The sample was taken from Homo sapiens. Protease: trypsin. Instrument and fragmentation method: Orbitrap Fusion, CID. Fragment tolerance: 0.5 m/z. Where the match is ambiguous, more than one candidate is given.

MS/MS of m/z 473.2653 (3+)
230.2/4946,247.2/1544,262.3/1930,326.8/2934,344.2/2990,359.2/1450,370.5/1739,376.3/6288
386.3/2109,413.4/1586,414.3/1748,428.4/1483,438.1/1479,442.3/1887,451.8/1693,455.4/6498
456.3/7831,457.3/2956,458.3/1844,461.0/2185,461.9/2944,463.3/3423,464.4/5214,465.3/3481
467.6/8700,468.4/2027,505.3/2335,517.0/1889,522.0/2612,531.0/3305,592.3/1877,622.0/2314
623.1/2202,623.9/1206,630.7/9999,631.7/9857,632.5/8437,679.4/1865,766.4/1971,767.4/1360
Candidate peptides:
1. (tmt)-RHESSSEK(tmt), secure
Chemical formula: C53[13C]8H102N16[15N]2O20 | Calculated monoisotopic mass: 1416.7727 Da | Matched intensity: 28% | Backbone bonds with an ion: 7 of 7 | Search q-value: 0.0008 | Protein match: Filaggrin (FLG, P20930) | Neutral mass: 1416.774 Da
Matched peaks: 376.3 y1; 505.3 y2; 592.3 y3; 679.4 y4; 766.4 y5; 517.0 y7++; 386.3 b1; 262.3 b2++; 326.8 b3++; 370.5 b4++; 522.0 b7++; 359.2 y1-NH3; 467.6 p-H2O+++